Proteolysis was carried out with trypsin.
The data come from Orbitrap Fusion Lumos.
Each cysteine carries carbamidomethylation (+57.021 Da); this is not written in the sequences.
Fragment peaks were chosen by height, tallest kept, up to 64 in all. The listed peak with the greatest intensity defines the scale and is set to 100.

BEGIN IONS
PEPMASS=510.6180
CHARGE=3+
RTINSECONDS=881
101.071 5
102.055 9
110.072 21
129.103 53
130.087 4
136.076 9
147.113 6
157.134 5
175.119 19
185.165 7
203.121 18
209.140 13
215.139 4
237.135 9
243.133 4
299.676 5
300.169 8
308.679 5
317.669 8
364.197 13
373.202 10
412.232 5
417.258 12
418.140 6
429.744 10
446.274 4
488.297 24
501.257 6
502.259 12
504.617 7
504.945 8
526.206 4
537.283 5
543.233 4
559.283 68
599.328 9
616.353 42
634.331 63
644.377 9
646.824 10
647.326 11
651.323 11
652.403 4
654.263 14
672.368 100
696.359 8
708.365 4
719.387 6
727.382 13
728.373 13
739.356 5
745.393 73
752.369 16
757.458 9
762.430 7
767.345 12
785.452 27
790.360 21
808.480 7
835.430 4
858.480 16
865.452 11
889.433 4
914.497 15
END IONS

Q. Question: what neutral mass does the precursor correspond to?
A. 1528.832 Da, found by subtracting 1.00728 from the m/z and multiplying the difference by 3.

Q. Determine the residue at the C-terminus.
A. Arginine (R).

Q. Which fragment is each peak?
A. {"imm(Q)": 101.07, "imm(E)": 102.06, "y1": 175.12, "int. EL-28": 215.14, "int. EL": 243.13, "y5-17^2": 300.17, "y5^2": 308.68, "y6-18^2": 364.20, "y6^2": 373.20, "b4-18": 412.23, "y3": 417.26, "y7^2": 429.74, "y4": 488.30, "p-18^3": 504.62, "p-17^3": 504.95, "b5": 559.28, "y5-17": 599.33, "y5": 616.35, "a6": 644.38, "b6": 672.37, "y6-18": 727.38, "y6-17": 728.37, "y6": 745.39, "a7": 757.46, "b7": 785.45, "y7": 858.48, "b8": 914.50}

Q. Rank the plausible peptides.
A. {"RTATELIEQANKR": "firm, 99%"}
Probably mixed in: HVCEQLKPNFTR, 3+, precursor 510.26. Ions: b2 237.14, b4 526.21, y5 634.33, b5 654.26, y6 762.43